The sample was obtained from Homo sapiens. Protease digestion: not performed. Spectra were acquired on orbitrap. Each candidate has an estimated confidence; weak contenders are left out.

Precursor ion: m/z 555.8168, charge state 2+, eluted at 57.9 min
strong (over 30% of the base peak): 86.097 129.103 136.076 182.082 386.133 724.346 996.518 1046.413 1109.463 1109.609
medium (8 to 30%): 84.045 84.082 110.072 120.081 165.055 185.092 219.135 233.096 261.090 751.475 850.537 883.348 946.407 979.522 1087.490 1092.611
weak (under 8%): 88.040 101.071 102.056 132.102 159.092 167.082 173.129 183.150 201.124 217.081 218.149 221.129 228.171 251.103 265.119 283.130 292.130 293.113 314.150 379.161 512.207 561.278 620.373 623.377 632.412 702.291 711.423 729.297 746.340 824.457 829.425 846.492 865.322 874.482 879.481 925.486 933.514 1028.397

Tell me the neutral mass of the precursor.
It comes to 1109.619 Da, via (m/z − 1.00728) × 2.

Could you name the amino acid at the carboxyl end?
Residue: leucine or isoleucine (L/I).

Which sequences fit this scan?
EMVKKLYSL [0.99]

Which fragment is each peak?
{"Imm-E-H2O": 84.045, "Imm-K-NH3": 84.082, "Imm-L/I": 86.097, "a1": 102.056, "y1": 132.102, "Imm-Y": 136.076, "y2-H2O": 201.124, "y2": 219.135, "a2": 233.096, "b2": 261.090, "y5": 623.377, "b6-H2O": 711.423, "y6": 751.475, "y7": 850.537, "b7-H2O": 874.482, "b8": 979.522}